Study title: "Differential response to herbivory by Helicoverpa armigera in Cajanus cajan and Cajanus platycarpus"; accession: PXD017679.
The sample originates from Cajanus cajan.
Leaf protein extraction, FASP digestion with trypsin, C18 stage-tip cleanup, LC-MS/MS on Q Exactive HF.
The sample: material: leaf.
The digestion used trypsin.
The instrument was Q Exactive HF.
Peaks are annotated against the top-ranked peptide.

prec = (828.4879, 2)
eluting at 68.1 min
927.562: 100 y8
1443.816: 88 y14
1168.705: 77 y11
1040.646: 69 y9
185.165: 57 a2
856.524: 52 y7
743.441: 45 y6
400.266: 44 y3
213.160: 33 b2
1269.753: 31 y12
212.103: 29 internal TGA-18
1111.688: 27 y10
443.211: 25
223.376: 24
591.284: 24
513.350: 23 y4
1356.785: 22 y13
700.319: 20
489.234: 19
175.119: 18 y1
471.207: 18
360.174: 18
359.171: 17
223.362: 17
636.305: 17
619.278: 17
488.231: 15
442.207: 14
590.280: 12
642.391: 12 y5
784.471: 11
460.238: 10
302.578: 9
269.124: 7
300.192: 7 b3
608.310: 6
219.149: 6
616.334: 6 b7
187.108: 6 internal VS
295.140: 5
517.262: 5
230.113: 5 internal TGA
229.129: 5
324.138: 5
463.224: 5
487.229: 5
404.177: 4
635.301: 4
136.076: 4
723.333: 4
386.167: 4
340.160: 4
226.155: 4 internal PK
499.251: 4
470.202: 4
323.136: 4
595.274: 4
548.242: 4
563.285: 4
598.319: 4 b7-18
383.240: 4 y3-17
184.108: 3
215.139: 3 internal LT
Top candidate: IVSSTGALALTEIPKR
Posterior probability: 0.99
Precursor mass error: -0.3 ppm | Cleavages seen: 13 of 15 | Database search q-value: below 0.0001 | Protein match: dihydrolipoyl dehydrogenase (KK1_025543, A0A151SCV7) | Position in protein: 194-209 | Organism: Cajanus cajan | Stretches of unproven order: I1-V2, P14-K15